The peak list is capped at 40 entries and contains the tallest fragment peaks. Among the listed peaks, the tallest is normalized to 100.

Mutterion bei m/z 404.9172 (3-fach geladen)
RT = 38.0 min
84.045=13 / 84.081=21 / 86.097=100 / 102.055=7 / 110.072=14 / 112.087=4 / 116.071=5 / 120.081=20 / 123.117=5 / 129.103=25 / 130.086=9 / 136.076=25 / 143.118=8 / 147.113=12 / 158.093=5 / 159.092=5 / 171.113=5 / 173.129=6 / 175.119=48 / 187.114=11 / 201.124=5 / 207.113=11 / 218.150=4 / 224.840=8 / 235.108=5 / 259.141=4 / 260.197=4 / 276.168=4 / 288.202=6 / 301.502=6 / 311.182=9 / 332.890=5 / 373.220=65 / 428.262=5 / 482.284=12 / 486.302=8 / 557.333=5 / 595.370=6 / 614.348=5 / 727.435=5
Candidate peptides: {"VAKDLSLLPTR": "almost certain, 99%"}
Molecular formula: C54H97N15O16 | Matched intensity: 58% | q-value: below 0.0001 | Precursor neutral mass: 1211.730 Da | Order taken from the database: K3-S6
Identified fragments:
84.045=13 unknown / 84.081=21 immonium K-17 / 86.097=100 immonium L/I / 102.055=7 unknown / 110.072=14 unknown / 112.087=4 immonium R-17 / 116.071=5 unknown / 120.081=20 unknown / 123.117=5 unknown / 129.103=25 unknown / 130.086=9 unknown / 136.076=25 unknown / 143.118=8 a2 / 147.113=12 unknown / 158.093=5 y1-17 / 159.092=5 unknown / 171.113=5 b2 / 173.129=6 int(LS-28) / 175.119=48 y1 / 187.114=11 y3^2+ / 201.124=5 int(LS) / 207.113=11 unknown / 218.150=4 unknown / 224.840=8 unknown / 235.108=5 unknown / 259.141=4 y2-17 / 260.197=4 unknown / 276.168=4 y2 / 288.202=6 unknown / 301.502=6 unknown / 311.182=9 unknown / 332.890=5 unknown / 373.220=65 y3 / 428.262=5 unknown / 482.284=12 unknown / 486.302=8 y4 / 557.333=5 y10^2+ / 595.370=6 unknown / 614.348=5 b6 / 727.435=5 b7

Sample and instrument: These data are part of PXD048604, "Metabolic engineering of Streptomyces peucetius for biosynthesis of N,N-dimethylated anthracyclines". organism=Streptomyces peucetius subsp. caesius. The proteins had been digested by trypsin. Run on Q Exactive HF, fragmented with HCD.